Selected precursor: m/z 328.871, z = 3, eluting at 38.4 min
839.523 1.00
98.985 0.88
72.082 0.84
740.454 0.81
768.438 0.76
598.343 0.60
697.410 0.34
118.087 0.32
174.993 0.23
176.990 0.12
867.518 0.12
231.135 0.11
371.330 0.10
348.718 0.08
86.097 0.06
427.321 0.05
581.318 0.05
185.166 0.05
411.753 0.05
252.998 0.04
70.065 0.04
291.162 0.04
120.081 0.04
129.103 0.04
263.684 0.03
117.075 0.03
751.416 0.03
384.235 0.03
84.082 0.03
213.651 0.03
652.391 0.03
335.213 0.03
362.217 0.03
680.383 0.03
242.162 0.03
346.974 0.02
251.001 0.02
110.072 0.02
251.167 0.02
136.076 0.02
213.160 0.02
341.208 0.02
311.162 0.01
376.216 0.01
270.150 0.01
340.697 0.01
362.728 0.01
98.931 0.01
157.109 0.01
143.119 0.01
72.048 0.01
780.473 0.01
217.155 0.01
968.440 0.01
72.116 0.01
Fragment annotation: {"y1 +V": 118.087, "y2 +V": 217.155, "b4++": 242.162, "b5 +D": 598.343, "b6 +V": 697.410, "b8 +AV": 867.518, "b5-NH3": 581.318, "b5-NH3++": 291.162, "b6-NH3": 680.383, "b6-NH3++": 340.697, "b7-NH3": 751.416, "b7-NH3++": 376.216, "a8": 839.523, "immonium V": 72.082}
Ranking:
- RVARDVAVV - 0.99
Modified residues: none
Elemental formula: C42H77N15O12
Monoisotopic mass: 983.5876 Da
Share of listed intensity explained: 46%
Bond coverage: 5 of 8
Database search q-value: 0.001
Protein match: V-type proton ATPase subunit S1 (ATP6AP1, Q15904)
Species: Homo sapiens
Measured neutral mass: 983.591 Da
Order taken from the database: R1-R4

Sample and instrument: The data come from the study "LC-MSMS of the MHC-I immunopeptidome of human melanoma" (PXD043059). The sample was sourced from Homo sapiens. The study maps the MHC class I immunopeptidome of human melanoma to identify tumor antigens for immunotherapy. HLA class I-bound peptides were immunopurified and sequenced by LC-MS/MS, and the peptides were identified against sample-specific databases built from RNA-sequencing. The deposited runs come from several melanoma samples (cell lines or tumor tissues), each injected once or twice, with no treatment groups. The sample: extract: MHC class I immunoprecipitated peptides. Digestion: none; peptides measured without protease treatment. Tandem mass spectra were obtained on orbitrap.